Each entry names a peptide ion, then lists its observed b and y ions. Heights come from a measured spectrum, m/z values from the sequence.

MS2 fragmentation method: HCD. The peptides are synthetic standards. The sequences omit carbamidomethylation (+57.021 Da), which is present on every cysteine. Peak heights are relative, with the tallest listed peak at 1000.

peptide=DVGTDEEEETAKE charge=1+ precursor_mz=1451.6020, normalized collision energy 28
moz=272.124; abundance=82; assignment=b3
moz=276.155; abundance=230; assignment=y2
moz=347.193; abundance=136; assignment=y3
moz=373.172; abundance=132; assignment=b4
moz=448.240; abundance=525; assignment=y4
moz=488.199; abundance=108; assignment=b5
moz=577.283; abundance=922; assignment=y5
moz=617.241; abundance=392; assignment=b6
moz=706.325; abundance=795; assignment=y6
moz=746.284; abundance=657; assignment=b7
moz=835.368; abundance=595; assignment=y7
moz=875.326; abundance=769; assignment=b8
moz=964.411; abundance=1000; assignment=y8
moz=1004.369; abundance=900; assignment=b9
moz=1079.438; abundance=267; assignment=y9
moz=1105.417; abundance=780; assignment=b10
moz=1176.454; abundance=717; assignment=b11
moz=1180.485; abundance=120; assignment=y10
moz=1237.507; abundance=574; assignment=y11
moz=1304.549; abundance=230; assignment=b12
moz=1336.575; abundance=804; assignment=y12

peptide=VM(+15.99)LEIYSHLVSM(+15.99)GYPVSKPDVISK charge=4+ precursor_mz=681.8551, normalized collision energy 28
moz=147.113; abundance=99; assignment=y1
moz=234.145; abundance=132; assignment=y2
moz=247.111; abundance=584; assignment=b2
moz=360.195; abundance=114; assignment=b3
moz=446.297; abundance=38; assignment=y4
moz=489.238; abundance=81; assignment=b4
moz=495.242; abundance=114; assignment=b8 2+
moz=535.316; abundance=512; assignment=y10 2+
moz=551.784; abundance=90; assignment=b9 2+
moz=602.322; abundance=44; assignment=b5
moz=625.001; abundance=77; assignment=y17 3+
moz=644.834; abundance=64; assignment=b11 2+
moz=654.012; abundance=57; assignment=y18 3+
moz=658.377; abundance=202; assignment=y6
moz=708.366; abundance=225; assignment=y19 3+
moz=746.061; abundance=229; assignment=y20 3+
moz=746.862; abundance=171; assignment=b13 2+
moz=762.392; abundance=220; assignment=y14 2+
moz=789.075; abundance=297; assignment=y21 3+
moz=811.927; abundance=145; assignment=y15 2+
moz=826.770; abundance=1000; assignment=y22 3+
moz=828.394; abundance=64; assignment=b14 2+
moz=868.469; abundance=159; assignment=y16 2+
moz=873.504; abundance=201; assignment=y8
moz=875.782; abundance=130; assignment=y23 3+
moz=936.998; abundance=70; assignment=y17 2+
moz=1069.625; abundance=427; assignment=y10

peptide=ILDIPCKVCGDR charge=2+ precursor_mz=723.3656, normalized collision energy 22
moz=175.119; abundance=95; assignment=y1
moz=227.175; abundance=92; assignment=b2
moz=342.202; abundance=526; assignment=b3
moz=347.167; abundance=30; assignment=y3
moz=455.286; abundance=148; assignment=b4
moz=496.226; abundance=330; assignment=y8 2+
moz=507.198; abundance=56; assignment=y4
moz=552.768; abundance=571; assignment=y9 2+
moz=606.266; abundance=28; assignment=y5
moz=610.282; abundance=226; assignment=y10 2+
moz=666.824; abundance=157; assignment=y11 2+
moz=894.392; abundance=33; assignment=y7
moz=939.533; abundance=34; assignment=b8
moz=991.445; abundance=1000; assignment=y8
moz=1099.564; abundance=23; assignment=b9
moz=1219.556; abundance=99; assignment=y10
moz=1271.612; abundance=54; assignment=b11

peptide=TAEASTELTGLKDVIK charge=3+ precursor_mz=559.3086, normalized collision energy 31
moz=147.113; abundance=235; assignment=y1
moz=173.092; abundance=596; assignment=b2
moz=260.197; abundance=68; assignment=y2
moz=302.135; abundance=143; assignment=b3
moz=359.265; abundance=50; assignment=y3
moz=373.172; abundance=33; assignment=b4
moz=437.274; abundance=24; assignment=y8 2+
moz=493.816; abundance=60; assignment=y9 2+
moz=558.337; abundance=72; assignment=y10 2+
moz=602.387; abundance=50; assignment=y5
moz=608.861; abundance=164; assignment=y11 2+
moz=652.377; abundance=394; assignment=y12 2+
moz=687.896; abundance=549; assignment=y13 2+
moz=752.417; abundance=1000; assignment=y14 2+
moz=772.493; abundance=125; assignment=y7
moz=787.935; abundance=188; assignment=y15 2+
moz=873.540; abundance=151; assignment=y8
moz=986.624; abundance=65; assignment=y9
moz=1115.667; abundance=45; assignment=y10
moz=1303.747; abundance=24; assignment=y12

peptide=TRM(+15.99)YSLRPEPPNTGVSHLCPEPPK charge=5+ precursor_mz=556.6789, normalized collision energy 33
moz=147.113; abundance=96; assignment=y1
moz=171.113; abundance=52; assignment=y3 2+
moz=244.166; abundance=168; assignment=y2
moz=284.160; abundance=38; assignment=y5 2+
moz=328.147; abundance=39; assignment=b5 2+
moz=341.180; abundance=45; assignment=b8 3+
moz=341.218; abundance=538; assignment=y3
moz=384.194; abundance=49; assignment=b9 3+
moz=462.740; abundance=97; assignment=b7 2+
moz=489.247; abundance=51; assignment=y8 2+
moz=511.266; abundance=38; assignment=b8 2+
moz=532.763; abundance=151; assignment=y9 2+
moz=567.314; abundance=168; assignment=y5
moz=575.787; abundance=1000; assignment=b9 2+
moz=582.298; abundance=53; assignment=y10 2+
moz=610.808; abundance=158; assignment=y11 2+
moz=624.314; abundance=413; assignment=b10 2+
moz=661.332; abundance=203; assignment=y12 2+
moz=718.354; abundance=93; assignment=y13 2+
moz=727.344; abundance=131; assignment=y6
moz=729.862; abundance=172; assignment=b12 2+
moz=840.428; abundance=68; assignment=y7
moz=1064.519; abundance=49; assignment=y9

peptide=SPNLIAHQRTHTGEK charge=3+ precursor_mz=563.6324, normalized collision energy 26
moz=147.113; abundance=56; assignment=y1
moz=185.092; abundance=178; assignment=b2
moz=299.135; abundance=95; assignment=b3
moz=412.219; abundance=189; assignment=b4
moz=434.225; abundance=15; assignment=y4
moz=478.749; abundance=62; assignment=y8 2+
moz=525.303; abundance=57; assignment=b5
moz=547.279; abundance=183; assignment=y9 2+
moz=582.797; abundance=582; assignment=y10 2+
moz=628.336; abundance=19; assignment=b11 2+
moz=639.339; abundance=1000; assignment=y11 2+
moz=695.881; abundance=494; assignment=y12 2+
moz=707.371; abundance=17; assignment=b13 2+
moz=752.903; abundance=943; assignment=y13 2+
moz=771.892; abundance=132; assignment=b14 2+
moz=828.432; abundance=15; assignment=y7

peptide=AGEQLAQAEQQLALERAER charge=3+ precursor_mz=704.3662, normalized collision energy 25
moz=129.066; abundance=25; assignment=b2
moz=175.119; abundance=11; assignment=y1
moz=258.108; abundance=84; assignment=b3
moz=386.167; abundance=82; assignment=b4
moz=387.217; abundance=9; assignment=y6 2+
moz=422.735; abundance=10; assignment=y7 2+
moz=479.277; abundance=5; assignment=y8 2+
moz=499.251; abundance=86; assignment=b5
moz=531.300; abundance=3; assignment=y4
moz=543.307; abundance=9; assignment=y9 2+
moz=570.288; abundance=43; assignment=b6
moz=607.336; abundance=43; assignment=y10 2+
moz=671.857; abundance=116; assignment=y11 2+
moz=698.347; abundance=86; assignment=b7
moz=707.376; abundance=327; assignment=y12 2+
moz=769.384; abundance=12; assignment=b8
moz=771.405; abundance=419; assignment=y13 2+
moz=806.924; abundance=1000; assignment=y14 2+
moz=863.466; abundance=490; assignment=y15 2+
moz=927.495; abundance=151; assignment=y16 2+
moz=992.016; abundance=18; assignment=y17 2+
moz=1020.527; abundance=15; assignment=y18 2+

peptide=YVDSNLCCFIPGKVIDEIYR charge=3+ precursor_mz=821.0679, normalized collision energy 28
moz=175.119; abundance=102; assignment=y1
moz=263.139; abundance=267; assignment=b2
moz=378.166; abundance=107; assignment=b3
moz=465.198; abundance=22; assignment=b4
moz=579.241; abundance=24; assignment=b5
moz=580.309; abundance=100; assignment=y4
moz=595.332; abundance=547; assignment=y10 2+
moz=651.874; abundance=40; assignment=y11 2+
moz=692.325; abundance=39; assignment=b6
moz=695.336; abundance=81; assignment=y5
moz=725.409; abundance=33; assignment=y12 2+
moz=805.424; abundance=127; assignment=y13 2+
moz=808.420; abundance=85; assignment=y6
moz=885.439; abundance=241; assignment=y14 2+
moz=907.488; abundance=99; assignment=y7
moz=941.981; abundance=142; assignment=y15 2+
moz=1042.519; abundance=144; assignment=y17 2+
moz=1100.032; abundance=1000; assignment=y18 2+
moz=1149.567; abundance=83; assignment=y19 2+
moz=1189.658; abundance=443; assignment=y10
moz=1302.742; abundance=28; assignment=y11

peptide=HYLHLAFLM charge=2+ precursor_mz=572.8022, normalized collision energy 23
moz=150.058; abundance=196; assignment=y1
moz=263.142; abundance=215; assignment=y2
moz=368.200; abundance=224; assignment=b6 2+
moz=441.735; abundance=1000; assignment=b7 2+
moz=498.277; abundance=992; assignment=b8 2+
moz=664.357; abundance=88; assignment=b5
moz=735.394; abundance=195; assignment=b6
moz=844.475; abundance=82; assignment=y7
moz=882.462; abundance=329; assignment=b7
moz=995.546; abundance=178; assignment=b8
moz=1007.538; abundance=97; assignment=y8

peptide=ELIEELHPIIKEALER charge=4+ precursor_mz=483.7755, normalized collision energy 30
moz=175.119; abundance=95; assignment=y1
moz=243.134; abundance=330; assignment=b2
moz=304.162; abundance=60; assignment=y2
moz=356.885; abundance=87; assignment=y9 3+
moz=373.214; abundance=143; assignment=y6 2+
moz=402.572; abundance=146; assignment=y10 3+
moz=417.246; abundance=115; assignment=y3
moz=429.756; abundance=62; assignment=y7 2+
moz=440.266; abundance=91; assignment=y11 3+
moz=483.280; abundance=223; assignment=y12 3+
moz=488.283; abundance=299; assignment=y4
moz=526.295; abundance=342; assignment=y13 3+
moz=534.824; abundance=1000; assignment=y9 2+
moz=563.989; abundance=201; assignment=y14 3+
moz=603.354; abundance=396; assignment=y10 2+
moz=617.325; abundance=408; assignment=y5
moz=659.896; abundance=150; assignment=y11 2+
moz=724.417; abundance=304; assignment=y12 2+
moz=745.420; abundance=168; assignment=y6
moz=788.938; abundance=398; assignment=y13 2+
moz=858.504; abundance=168; assignment=y7
moz=971.588; abundance=20; assignment=y8
moz=1068.641; abundance=218; assignment=y9

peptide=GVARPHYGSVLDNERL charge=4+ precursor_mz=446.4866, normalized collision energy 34
moz=132.102; abundance=74; assignment=y1
moz=157.097; abundance=85; assignment=b2
moz=228.134; abundance=10; assignment=b3
moz=266.148; abundance=9; assignment=y4 2+
moz=288.203; abundance=178; assignment=y2
moz=309.677; abundance=202; assignment=b6 2+
moz=380.203; abundance=10; assignment=y6 2+
moz=384.235; abundance=106; assignment=b4
moz=391.209; abundance=225; assignment=b7 2+
moz=417.246; abundance=219; assignment=y3
moz=419.720; abundance=600; assignment=b8 2+
moz=463.236; abundance=1000; assignment=b9 2+
moz=512.770; abundance=185; assignment=b10 2+
moz=531.289; abundance=517; assignment=y4
moz=569.312; abundance=17; assignment=b11 2+
moz=618.347; abundance=435; assignment=b6
moz=626.825; abundance=33; assignment=b12 2+
moz=646.315; abundance=588; assignment=y5
moz=759.400; abundance=24; assignment=y6
moz=781.410; abundance=30; assignment=b7
moz=838.432; abundance=32; assignment=b8
moz=925.464; abundance=73; assignment=b9
moz=1024.532; abundance=15; assignment=b10

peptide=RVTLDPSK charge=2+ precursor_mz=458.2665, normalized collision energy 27
moz=147.113; abundance=117; assignment=y1
moz=234.145; abundance=83; assignment=y2
moz=256.177; abundance=2; assignment=b2
moz=293.171; abundance=6; assignment=b5 2+
moz=331.198; abundance=698; assignment=y3
moz=341.698; abundance=2; assignment=b6 2+
moz=357.224; abundance=2; assignment=b3
moz=385.214; abundance=2; assignment=b7 2+
moz=446.225; abundance=7; assignment=y4
moz=470.309; abundance=18; assignment=b4
moz=559.309; abundance=2; assignment=y5
moz=585.336; abundance=1000; assignment=b5
moz=660.356; abundance=6; assignment=y6
moz=682.388; abundance=18; assignment=b6
moz=759.425; abundance=5; assignment=y7
moz=769.420; abundance=75; assignment=b7

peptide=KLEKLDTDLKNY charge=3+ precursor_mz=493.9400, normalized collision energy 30
moz=182.081; abundance=1000; assignment=y1
moz=242.186; abundance=385; assignment=b2
moz=269.155; abundance=16; assignment=y4 2+
moz=296.124; abundance=690; assignment=y2
moz=306.708; abundance=74; assignment=b5 2+
moz=326.669; abundance=10; assignment=y5 2+
moz=364.221; abundance=478; assignment=b6 2+
moz=371.229; abundance=249; assignment=b3
moz=377.193; abundance=60; assignment=y6 2+
moz=414.745; abundance=73; assignment=b7 2+
moz=424.219; abundance=291; assignment=y3
moz=472.258; abundance=431; assignment=b8 2+
moz=491.248; abundance=13; assignment=y8 2+
moz=499.324; abundance=186; assignment=b4
moz=528.800; abundance=152; assignment=b9 2+
moz=537.303; abundance=335; assignment=y4
moz=555.295; abundance=181; assignment=y9 2+
moz=592.848; abundance=373; assignment=b10 2+
moz=612.408; abundance=73; assignment=b5
moz=619.817; abundance=243; assignment=y10 2+
moz=649.869; abundance=201; assignment=b11 2+
moz=652.330; abundance=154; assignment=y5
moz=676.359; abundance=543; assignment=y11 2+
moz=727.435; abundance=51; assignment=b6
moz=753.378; abundance=181; assignment=y6
moz=828.483; abundance=23; assignment=b7
moz=868.405; abundance=119; assignment=y7
moz=943.509; abundance=115; assignment=b8
moz=981.489; abundance=65; assignment=y8
moz=1056.594; abundance=235; assignment=b9
moz=1109.584; abundance=15; assignment=y9